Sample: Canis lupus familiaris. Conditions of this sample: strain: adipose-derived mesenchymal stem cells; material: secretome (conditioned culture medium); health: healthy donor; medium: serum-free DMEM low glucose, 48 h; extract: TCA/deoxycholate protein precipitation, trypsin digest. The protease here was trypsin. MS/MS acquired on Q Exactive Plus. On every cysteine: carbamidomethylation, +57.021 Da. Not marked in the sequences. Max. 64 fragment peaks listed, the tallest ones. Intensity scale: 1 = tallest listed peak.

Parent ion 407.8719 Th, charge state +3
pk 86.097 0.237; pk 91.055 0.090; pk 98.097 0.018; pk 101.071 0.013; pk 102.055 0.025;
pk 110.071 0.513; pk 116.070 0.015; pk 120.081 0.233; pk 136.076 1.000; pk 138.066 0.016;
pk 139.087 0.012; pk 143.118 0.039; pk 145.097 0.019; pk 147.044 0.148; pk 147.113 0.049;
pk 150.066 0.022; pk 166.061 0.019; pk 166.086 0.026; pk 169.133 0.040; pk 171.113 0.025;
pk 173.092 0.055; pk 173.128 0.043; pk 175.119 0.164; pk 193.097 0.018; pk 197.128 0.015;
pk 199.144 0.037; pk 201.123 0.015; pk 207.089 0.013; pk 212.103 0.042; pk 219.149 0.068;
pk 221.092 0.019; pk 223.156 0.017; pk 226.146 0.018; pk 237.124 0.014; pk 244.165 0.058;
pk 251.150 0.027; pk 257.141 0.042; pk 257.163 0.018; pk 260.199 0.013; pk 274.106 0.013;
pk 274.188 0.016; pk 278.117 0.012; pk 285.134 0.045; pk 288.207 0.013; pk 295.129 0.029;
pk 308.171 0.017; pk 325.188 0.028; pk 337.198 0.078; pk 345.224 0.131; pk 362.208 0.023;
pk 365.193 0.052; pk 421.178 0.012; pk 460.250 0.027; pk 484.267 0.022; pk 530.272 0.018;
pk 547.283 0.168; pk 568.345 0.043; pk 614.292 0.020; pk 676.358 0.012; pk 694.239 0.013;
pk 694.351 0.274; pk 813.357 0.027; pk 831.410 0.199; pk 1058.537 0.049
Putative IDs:
- YGGLHFSDAVR	0.99
Modified residues: none
Theoretical neutral mass: 1220.5938 Da
Share of listed intensity explained: 73%
Backbone bonds with an ion: 10 of 10
Order not shown by the fragments: none
Peaks accounted for:
pk 86.097 0.237 [Imm-L/I]; pk 91.055 0.090 [n/a]; pk 98.097 0.018 [n/a]; pk 101.071 0.013 [n/a]; pk 102.055 0.025 [n/a];
pk 110.071 0.513 [Imm-H]; pk 116.070 0.015 [n/a]; pk 120.081 0.233 [Imm-F]; pk 136.076 1.000 [Imm-Y]; pk 138.066 0.016 [n/a];
pk 139.087 0.012 [n/a]; pk 143.118 0.039 [int(GL-CO)]; pk 145.097 0.019 [n/a]; pk 147.044 0.148 [n/a]; pk 147.113 0.049 [n/a];
pk 150.066 0.022 [n/a]; pk 166.061 0.019 [n/a]; pk 166.086 0.026 [n/a]; pk 169.133 0.040 [n/a]; pk 171.113 0.025 [int(GL)];
pk 173.092 0.055 [n/a]; pk 173.128 0.043 [n/a]; pk 175.119 0.164 [y1]; pk 193.097 0.018 [a2]; pk 197.128 0.015 [n/a];
pk 199.144 0.037 [n/a]; pk 201.123 0.015 [n/a]; pk 207.089 0.013 [n/a]; pk 212.103 0.042 [n/a]; pk 219.149 0.068 [n/a];
pk 221.092 0.019 [b2]; pk 223.156 0.017 [int(LH-CO)]; pk 226.146 0.018 [n/a]; pk 237.124 0.014 [n/a]; pk 244.165 0.058 [n/a];
pk 251.150 0.027 [int(LH)]; pk 257.141 0.042 [int(HF-CO)]; pk 257.163 0.018 [y2-NH3]; pk 260.199 0.013 [n/a]; pk 274.106 0.013 [n/a];
pk 274.188 0.016 [y2]; pk 278.117 0.012 [b3]; pk 285.134 0.045 [int(HF)]; pk 288.207 0.013 [n/a]; pk 295.129 0.029 [n/a];
pk 308.171 0.017 [int(GLH)]; pk 325.188 0.028 [n/a]; pk 337.198 0.078 [n/a]; pk 345.224 0.131 [y3]; pk 362.208 0.023 [n/a];
pk 365.193 0.052 [int(GGLH)]; pk 421.178 0.012 [n/a]; pk 460.250 0.027 [y4]; pk 484.267 0.022 [n/a]; pk 530.272 0.018 [n/a];
pk 547.283 0.168 [y5]; pk 568.345 0.043 [n/a]; pk 614.292 0.020 [n/a]; pk 676.358 0.012 [n/a]; pk 694.239 0.013 [n/a];
pk 694.351 0.274 [y6]; pk 813.357 0.027 [n/a]; pk 831.410 0.199 [y7]; pk 1058.537 0.049 [y10]